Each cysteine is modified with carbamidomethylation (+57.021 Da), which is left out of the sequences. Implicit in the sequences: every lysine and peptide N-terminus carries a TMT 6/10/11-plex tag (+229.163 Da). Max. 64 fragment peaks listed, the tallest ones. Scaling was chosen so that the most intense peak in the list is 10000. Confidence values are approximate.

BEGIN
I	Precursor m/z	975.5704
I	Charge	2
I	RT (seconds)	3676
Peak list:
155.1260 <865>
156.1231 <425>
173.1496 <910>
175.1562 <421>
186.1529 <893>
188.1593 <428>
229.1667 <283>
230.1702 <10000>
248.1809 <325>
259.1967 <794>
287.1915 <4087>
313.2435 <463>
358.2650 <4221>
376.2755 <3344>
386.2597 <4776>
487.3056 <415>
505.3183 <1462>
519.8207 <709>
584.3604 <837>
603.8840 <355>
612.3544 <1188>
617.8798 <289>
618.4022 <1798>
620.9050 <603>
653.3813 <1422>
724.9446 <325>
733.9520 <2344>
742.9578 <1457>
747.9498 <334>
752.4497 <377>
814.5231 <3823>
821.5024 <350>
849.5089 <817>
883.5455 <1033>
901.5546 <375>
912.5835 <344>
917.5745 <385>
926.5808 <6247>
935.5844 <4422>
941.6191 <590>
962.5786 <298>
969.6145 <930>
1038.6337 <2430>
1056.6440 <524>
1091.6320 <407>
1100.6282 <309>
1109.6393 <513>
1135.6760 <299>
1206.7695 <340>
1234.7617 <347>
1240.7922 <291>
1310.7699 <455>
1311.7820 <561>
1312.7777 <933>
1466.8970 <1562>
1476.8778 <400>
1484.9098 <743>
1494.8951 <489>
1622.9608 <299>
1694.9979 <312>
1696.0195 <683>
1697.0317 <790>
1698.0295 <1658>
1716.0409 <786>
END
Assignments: whole tag at 230.1702, a_1 at 259.1967, b_1 at 287.1915, a_2 at 358.2650, y_1 at 376.2755, b_2 at 386.2597, y_2-H2O at 487.3056, y_2 at 505.3183, b_6-H3PO4++ at 519.8207, a_4 at 584.3604, b_4 at 612.3544, b_8-H3PO4++ at 617.8798, y_3 at 618.4022, y_7-H3PO4++ at 620.9050, y_9-H3PO4++ at 733.9520, y_5 at 814.5231, y_6-H3PO4 at 883.5455, precursor-H3PO4++ at 926.5808, a_5 at 941.6191, b_5 at 969.6145, b_6-H3PO4 at 1038.6337, b_8-H3PO4 at 1234.7617, y_7-H3PO4 at 1240.7922, y_9-H3PO4 at 1466.8970, b_10-H3PO4 at 1476.8778
Possible peptides:
* GVPEKS[Phospho]PVLEK, very high
Molecular formula: C77[13C]12H152N16[15N]3O26P
Precursor mass error: +2.8 ppm
Explained intensity: 67%
Bonds covered: 8 of 10
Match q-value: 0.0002
Order taken from the database: P3-E4, P7-V8

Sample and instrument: Origin (species): Homo sapiens. The sample: strain: HuCCT1; material: biliary tract cancer cells; extract: IMAC phosphopeptide enrichment. The digest was prepared with trypsin. These spectra were measured on Q Exactive.